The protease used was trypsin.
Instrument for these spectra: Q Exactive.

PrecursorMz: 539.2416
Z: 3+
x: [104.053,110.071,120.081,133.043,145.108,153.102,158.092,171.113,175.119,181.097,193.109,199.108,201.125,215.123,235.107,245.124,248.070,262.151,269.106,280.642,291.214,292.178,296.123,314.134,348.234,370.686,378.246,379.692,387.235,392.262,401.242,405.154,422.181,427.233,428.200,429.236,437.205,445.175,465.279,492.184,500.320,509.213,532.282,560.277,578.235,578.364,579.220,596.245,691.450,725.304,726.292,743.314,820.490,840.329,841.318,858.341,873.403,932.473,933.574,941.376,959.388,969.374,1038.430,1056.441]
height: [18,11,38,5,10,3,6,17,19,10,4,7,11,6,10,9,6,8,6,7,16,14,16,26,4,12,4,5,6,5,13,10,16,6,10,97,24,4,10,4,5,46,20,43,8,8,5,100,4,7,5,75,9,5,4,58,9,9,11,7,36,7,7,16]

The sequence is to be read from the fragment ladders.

The precursor appears at m/z 539.2416 with charge 3+; its neutral mass is 1614.703 Da.

y series from the C-terminal end, starting value H2O + H+ (19.018):
y1 175.119: +156.101 = R
y2 262.151: +87.032 = S
y3 422.181: +160.030 = C(+57.02)
y4 509.213: +87.032 = S
y5 596.245: +87.032 = S
y6 743.314: +147.069 = F
y7 858.341: +115.027 = D
y8 959.388: +101.047 = T
y9 1056.441: +97.053 = P
From the end of the y ladder to the whole peptide (MH+): 559.27 = a gap, not read here

b ladder, read from the N-terminal end, beginning with a proton (1.007):
b1 292.178: +291.171 = F with the terminal +144.10
b2 429.236: +137.058 = H
b3 560.277: +131.041 = M
b 873.403: +313.126 = a gap, not read here

Peptide match [iTRAQ4plex]-FHMPTDFSSC[Carbamidomethyl]SR; calc. mass 1614.704 Da.

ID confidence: 99%
Fragment assignments: 104.05 (immonium M), 110.07 (immonium H), 120.08 (immonium F), 133.04 (immonium C(cam)), 145.11 (cleaved tag), 158.09 (y1-NH3), 171.11 (int. PT-CO), 175.12 (y1), 181.10 (int. PT-H2O), 199.11 (int. PT), 215.12 (b2^2), 235.11 (int. FS), 245.12 (y2-NH3), 248.07 (int. SC[Carbamidomethyl]), 262.15 (y2), 269.11 (int. HM), 280.64 (b3^2), 292.18 (b1), 296.12 (int. PTD-H2O), 314.13 (int. PTD), 370.69 (b5-H2O^2), 379.69 (b5^2), 401.24 (a2), 405.15 (y3-NH3), 422.18 (y3), 428.20 (b6-H2O^2), 429.24 (b2), 437.21 (b6^2), 445.18 (int. MPTD), 492.18 (y4-NH3), 509.21 (y4), 532.28 (a3), 560.28 (b3), 578.24 (y5-H2O), 579.22 (y5-NH3), 596.25 (y5), 725.30 (y6-H2O), 726.29 (y6-NH3), 743.31 (y6), 840.33 (y7-H2O), 841.32 (y7-NH3), 858.34 (y7), 873.40 (b6), 941.38 (y8-H2O), 959.39 (y8), 1038.43 (y9-H2O), 1056.44 (y9)